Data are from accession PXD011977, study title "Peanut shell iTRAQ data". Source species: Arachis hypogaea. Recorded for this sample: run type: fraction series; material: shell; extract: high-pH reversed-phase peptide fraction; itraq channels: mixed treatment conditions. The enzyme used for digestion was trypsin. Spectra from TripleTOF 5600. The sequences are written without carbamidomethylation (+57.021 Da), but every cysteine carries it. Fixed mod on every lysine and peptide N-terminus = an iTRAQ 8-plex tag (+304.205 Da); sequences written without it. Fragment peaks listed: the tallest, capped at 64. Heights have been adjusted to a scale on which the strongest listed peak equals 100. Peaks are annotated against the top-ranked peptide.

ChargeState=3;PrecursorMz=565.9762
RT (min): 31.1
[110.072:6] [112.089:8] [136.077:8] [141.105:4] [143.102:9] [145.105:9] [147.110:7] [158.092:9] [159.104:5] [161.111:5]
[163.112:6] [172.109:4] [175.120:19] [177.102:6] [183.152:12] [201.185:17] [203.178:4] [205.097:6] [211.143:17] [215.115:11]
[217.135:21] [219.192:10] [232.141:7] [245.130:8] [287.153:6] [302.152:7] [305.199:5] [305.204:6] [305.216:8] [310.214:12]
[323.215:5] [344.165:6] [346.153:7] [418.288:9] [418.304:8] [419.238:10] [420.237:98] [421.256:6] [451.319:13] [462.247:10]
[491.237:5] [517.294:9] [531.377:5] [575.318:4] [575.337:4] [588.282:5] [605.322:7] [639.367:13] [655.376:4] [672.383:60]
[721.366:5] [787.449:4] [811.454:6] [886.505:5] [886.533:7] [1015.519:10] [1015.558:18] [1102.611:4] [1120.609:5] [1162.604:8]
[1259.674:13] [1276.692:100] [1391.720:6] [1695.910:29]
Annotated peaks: 1276.692 [y11]; 420.237 [b1]; 672.383 [y6]; 217.135 [internal PF-CO]; 175.120 [y1]; 1015.558 [y9-NH3]; 211.143 [internal PL]; 1259.674 [y11-NH3]; 310.214 [internal PLV]; 215.115 [y2-NH3]; 462.247 [y4]; 517.294 [b2]; 158.092 [y1-NH3]; 1162.604 [y10-NH3]; 245.130 [internal PF]; 232.141 [y2]; 346.153 [y3-NH3]; 605.322 [internal PFGFR]; 302.152 [internal PFG]; 177.102 [internal FG-CO]; 205.097 [internal FG]; 811.454 [y7-NH3]; 575.337 [y5]
First choice: DPFGFRPLVMGR [confident, 99%]
Calculated mass: 1694.9233 Da
Error: -9.8 ppm
Intensity explained: 60%
Bonds covered: 7 of 11
Precursor neutral mass: 1694.907 Da
Order taken from the database: F3-R6, V9-M10